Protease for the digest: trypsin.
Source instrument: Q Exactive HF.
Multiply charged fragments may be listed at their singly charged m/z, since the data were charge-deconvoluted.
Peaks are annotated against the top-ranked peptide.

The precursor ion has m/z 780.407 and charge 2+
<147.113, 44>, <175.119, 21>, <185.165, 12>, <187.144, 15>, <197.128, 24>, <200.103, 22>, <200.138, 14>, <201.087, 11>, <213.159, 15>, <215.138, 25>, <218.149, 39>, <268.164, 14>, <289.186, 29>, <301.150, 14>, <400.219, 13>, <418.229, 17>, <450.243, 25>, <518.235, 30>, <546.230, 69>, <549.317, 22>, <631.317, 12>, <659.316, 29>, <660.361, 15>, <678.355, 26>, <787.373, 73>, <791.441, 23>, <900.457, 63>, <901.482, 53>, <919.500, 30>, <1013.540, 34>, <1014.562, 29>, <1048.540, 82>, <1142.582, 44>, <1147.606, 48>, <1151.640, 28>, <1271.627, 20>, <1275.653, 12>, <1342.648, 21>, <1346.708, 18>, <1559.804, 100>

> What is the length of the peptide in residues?
Number of residues: 14.

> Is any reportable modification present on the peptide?
Yes, record cyclisation to pyroglutamate on the N-terminus.

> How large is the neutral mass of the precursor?
(m/z − 1.00728) × 2 = 1558.799 Da.

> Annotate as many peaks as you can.
147.11: y1; 200.14: y2-18; 201.09: internal AE; 218.15: y2; 289.19: y3; 400.22: y4-18; 418.23: y4; 518.24: a5; 546.23: b5; 631.32: a6; 659.32: b6; 660.36: y6; 787.37: b7; 900.46: b8; 1013.54: b9; 1142.58: b10; 1151.64: y10; 1271.63: b11; 1559.80: p

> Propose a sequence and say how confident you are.
(-17.03)-QPAEHLQLLEEAAK
Est. probability: 99%